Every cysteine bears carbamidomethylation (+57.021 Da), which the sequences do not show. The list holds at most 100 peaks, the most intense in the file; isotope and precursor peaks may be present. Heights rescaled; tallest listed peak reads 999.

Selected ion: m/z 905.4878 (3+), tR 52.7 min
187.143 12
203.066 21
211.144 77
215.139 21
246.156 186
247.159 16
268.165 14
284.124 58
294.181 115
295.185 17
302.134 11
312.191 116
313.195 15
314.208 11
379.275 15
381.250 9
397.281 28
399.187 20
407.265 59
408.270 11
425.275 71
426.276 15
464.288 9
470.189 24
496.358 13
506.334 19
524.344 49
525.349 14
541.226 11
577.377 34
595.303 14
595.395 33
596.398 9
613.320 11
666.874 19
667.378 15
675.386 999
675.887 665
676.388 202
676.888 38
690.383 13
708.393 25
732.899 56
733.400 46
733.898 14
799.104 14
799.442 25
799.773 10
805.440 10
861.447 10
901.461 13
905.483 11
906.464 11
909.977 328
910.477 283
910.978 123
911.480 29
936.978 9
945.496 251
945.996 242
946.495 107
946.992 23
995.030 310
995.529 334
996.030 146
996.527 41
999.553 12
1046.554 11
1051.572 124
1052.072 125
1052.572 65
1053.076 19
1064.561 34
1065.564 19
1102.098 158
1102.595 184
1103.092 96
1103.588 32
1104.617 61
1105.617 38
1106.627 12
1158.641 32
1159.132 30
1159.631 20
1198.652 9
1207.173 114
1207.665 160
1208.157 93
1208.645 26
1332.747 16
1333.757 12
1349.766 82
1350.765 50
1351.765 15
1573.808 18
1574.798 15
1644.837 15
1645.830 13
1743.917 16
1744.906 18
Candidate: DSVPLTIVAPAADDPPRGGVVVVQDAR (0.90)
Modified residues: none
Protein match: Dienelactone hydrolase domain-containing protein (FRAAL2875, Q0RLT5)
Location: 31-57
Residues whose order the peaks leave open: D1-S2, A11-D13, P15-R17, G18-D25, A26-R27
Ion assignments: LT-CO internal 187.143; b2 203.066; PL internal 211.144; LT internal 215.139; y2 246.156; y2 isotope 247.159; VAP internal 268.165; b3-H2O 284.124; PLT-H2O internal 294.181; PLT-H2O internal isotope 295.185; b3 302.134; PLT internal 312.191; PLT internal isotope 313.195; TIV internal 314.208; IVAP internal 381.250; VVVV internal 397.281; b4 399.187; PLTI internal 425.275; PLTI internal isotope 426.276; PAADD internal 470.189; PLTIV internal 524.344; PLTIV internal isotope 525.349; b6-H2O 595.303; b6 613.320; y13-NH3++ 666.874; y13-NH3++ isotope 667.378; y13++ 675.386; y13++ isotope 675.887; y13++ 2nd isotope 676.388; y13++ 3rd isotope 676.888; b7-H2O 708.393; y14++ 732.899; y14++ isotope 733.400; y14++ 2nd isotope 733.898; y17++ 861.447; y18-NH3++ 901.461; p+++ 905.483; y18++ 909.977; y18++ isotope 910.477; y18++ 2nd isotope 910.978; y18++ 3rd isotope 911.480; y19-NH3++ 936.978; y19++ 945.496; y19++ isotope 945.996; y19++ 2nd isotope 946.495; y19++ 3rd isotope 946.992; y20++ 995.030; y20++ isotope 995.529; y20++ 2nd isotope 996.030; y20++ 3rd isotope 996.527; y10 999.553; y21++ 1051.572; y21++ isotope 1052.072; y21++ 2nd isotope 1052.572; y21++ 3rd isotope 1053.076; y22++ 1102.098; y22++ isotope 1102.595; y22++ 2nd isotope 1103.092; y22++ 3rd isotope 1103.588; y23++ 1158.641; y24-NH3++ 1198.652; y24++ 1207.173; y24++ isotope 1207.665; y24++ 2nd isotope 1208.157; y13-NH3 1332.747; y13-NH3 isotope 1333.757; y13 1349.766; y13 isotope 1350.765; y13 2nd isotope 1351.765

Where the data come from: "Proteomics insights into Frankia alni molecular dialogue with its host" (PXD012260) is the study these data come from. Organism of origin: Frankia alni ACN14a. Proteins were proteolysed with trypsin. The measurements were made on Q Exactive.